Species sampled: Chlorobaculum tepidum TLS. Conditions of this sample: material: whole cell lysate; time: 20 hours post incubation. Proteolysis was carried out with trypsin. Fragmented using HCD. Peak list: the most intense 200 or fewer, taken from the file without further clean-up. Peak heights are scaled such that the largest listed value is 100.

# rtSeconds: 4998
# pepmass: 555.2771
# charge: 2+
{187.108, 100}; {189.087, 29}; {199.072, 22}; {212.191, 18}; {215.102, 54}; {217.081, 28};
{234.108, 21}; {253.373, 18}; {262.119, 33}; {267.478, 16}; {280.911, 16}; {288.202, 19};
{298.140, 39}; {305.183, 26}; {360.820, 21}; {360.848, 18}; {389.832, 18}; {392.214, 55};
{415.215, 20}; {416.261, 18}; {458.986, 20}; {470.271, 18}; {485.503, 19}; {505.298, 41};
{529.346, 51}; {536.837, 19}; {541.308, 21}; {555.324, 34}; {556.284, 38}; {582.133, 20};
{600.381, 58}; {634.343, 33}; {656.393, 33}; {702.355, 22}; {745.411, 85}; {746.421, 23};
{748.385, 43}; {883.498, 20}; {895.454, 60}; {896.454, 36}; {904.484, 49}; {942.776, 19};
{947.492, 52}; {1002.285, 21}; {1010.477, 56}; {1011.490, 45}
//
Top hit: VDFNELSTGK (confidence 99%)
Monoisotopic mass: 1108.5401 Da; Precursor error: -0.4 ppm; Matched intensity: 33%; Backbone bonds with an ion: 7 of 9; Source protein: D-alanyl-D-alanine carboxypeptidase (dacA, Q8KCZ2); Location: 207-216; Taxon: Chlorobaculum tepidum; Measured neutral mass: 1108.540 Da; Stretches of unproven order: T8-K10
Peaks accounted for: y3 +TGK at 305.183, y4 +S at 392.214, y5 +L at 505.298, y6 +E at 634.343, y7 +N at 748.385, y8 +F at 895.454, y9 +D at 1010.477, b2 +VD at 215.102, a2 at 187.108, y8 isotope at 896.454